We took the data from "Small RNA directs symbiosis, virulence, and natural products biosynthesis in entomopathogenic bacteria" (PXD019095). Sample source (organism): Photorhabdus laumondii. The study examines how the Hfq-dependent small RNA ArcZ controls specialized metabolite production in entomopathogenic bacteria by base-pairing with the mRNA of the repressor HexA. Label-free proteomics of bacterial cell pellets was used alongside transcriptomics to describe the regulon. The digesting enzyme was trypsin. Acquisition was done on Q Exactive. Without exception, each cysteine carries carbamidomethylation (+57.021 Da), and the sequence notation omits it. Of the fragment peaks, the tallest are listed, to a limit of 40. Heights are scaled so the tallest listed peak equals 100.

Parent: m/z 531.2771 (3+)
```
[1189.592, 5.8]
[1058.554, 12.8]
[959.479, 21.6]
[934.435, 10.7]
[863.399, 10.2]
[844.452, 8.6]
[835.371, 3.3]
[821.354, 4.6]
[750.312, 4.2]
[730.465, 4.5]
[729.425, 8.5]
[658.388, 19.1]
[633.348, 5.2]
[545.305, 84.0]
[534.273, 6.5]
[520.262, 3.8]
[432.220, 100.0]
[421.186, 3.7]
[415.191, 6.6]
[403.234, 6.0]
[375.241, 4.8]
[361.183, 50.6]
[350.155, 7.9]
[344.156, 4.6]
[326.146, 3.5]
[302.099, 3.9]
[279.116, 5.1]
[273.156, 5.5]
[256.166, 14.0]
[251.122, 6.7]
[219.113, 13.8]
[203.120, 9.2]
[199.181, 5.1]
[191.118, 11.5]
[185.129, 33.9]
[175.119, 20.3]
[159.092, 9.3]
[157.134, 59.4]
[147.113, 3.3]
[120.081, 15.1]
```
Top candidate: AIAFMVDDALLAGER
Confidence in the match: 99%
Mass error: +1.2 ppm | Share of listed intensity explained: 91% | Cleavages seen: 12 of 14 | Protein: Glutamate/aspartate ABC transporter substrate-binding protein (GPY51_11870, A0A6L9JJC4) | Organism: Photorhabdus laumondii | Order not fixed by the main ion series: A1-I2, G13-E14
What each peak is: 175.119 (y1); 361.183 (y3); 432.220 (y4); 545.305 (y5); 273.156 (y5²⁺); 658.388 (y6); 729.425 (y7); 844.452 (y8); 959.479 (y9); 1058.554 (y10); 1189.592 (y11); 185.129 (b2); 256.166 (b3); 403.234 (b4); 534.273 (b5); 633.348 (b6); 863.399 (b8); 934.435 (b9); 344.156 (y3-NH3); 415.191 (y4-NH3); 157.134 (a2); 375.241 (a4); 191.118 (internal AF-CO); 219.113 (internal AF); 251.122 (internal FM-CO); 279.116 (internal FM); 302.099 (internal DDA); 350.155 (internal AFM); 120.081 (Imm-F)